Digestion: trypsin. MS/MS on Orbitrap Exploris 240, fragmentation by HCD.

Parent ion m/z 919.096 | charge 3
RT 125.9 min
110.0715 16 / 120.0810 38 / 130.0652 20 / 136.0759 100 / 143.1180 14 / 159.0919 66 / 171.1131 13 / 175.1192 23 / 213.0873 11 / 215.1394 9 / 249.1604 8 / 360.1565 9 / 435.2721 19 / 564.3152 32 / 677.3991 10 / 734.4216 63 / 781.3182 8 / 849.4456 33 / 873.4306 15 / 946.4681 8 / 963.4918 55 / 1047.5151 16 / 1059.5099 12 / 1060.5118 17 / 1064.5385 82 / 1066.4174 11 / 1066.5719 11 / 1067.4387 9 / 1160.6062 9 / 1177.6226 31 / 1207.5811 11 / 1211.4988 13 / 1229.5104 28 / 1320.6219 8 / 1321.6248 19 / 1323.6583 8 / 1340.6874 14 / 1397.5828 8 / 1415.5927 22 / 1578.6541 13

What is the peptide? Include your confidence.
1. ETFAWMHYYWYLTNDGIEFLR (prob. 0.99)

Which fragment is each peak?
mz,ion
136.0759,Imm-Y
1064.5385,y(9)+
159.0919,Imm-W
734.4216,y(6)+
963.4918,y(8)+
120.0810,Imm-F
849.4456,y(7)+
564.3152,y(4)+
1177.6226,y(10)+
1229.5104,b(9)+
175.1192,y(1)+
1415.5927,b(10)+
435.2721,y(3)+
110.0715,Imm-H
1047.5151,y(9)-NH3+
143.1180,internal GI-CO
1340.6874,y(11)+
171.1131,internal GI
1211.4988,b(9)-H2O+
1578.6541,b(11)+
213.0873,b(2)-H2O+
677.3991,y(5)+
1160.6062,y(10)-NH3+
360.1565,b(3)-H2O+
215.1394,internal LT
1397.5828,b(10)-H2O+
946.4681,y(8)-NH3+
1323.6583,y(11)-NH3+

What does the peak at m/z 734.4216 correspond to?
The peak at m/z 734.4216 belongs to y(6)+, i.e. the last 6 residues (GIEFLR), charge 1+.

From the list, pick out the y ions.
y1, y3, y4, y5, y6, y7, y8, y9, y10 and y11.

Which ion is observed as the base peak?
You are looking at Imm-Y at m/z 136.0759, which corresponds to the immonium ion of tyrosine.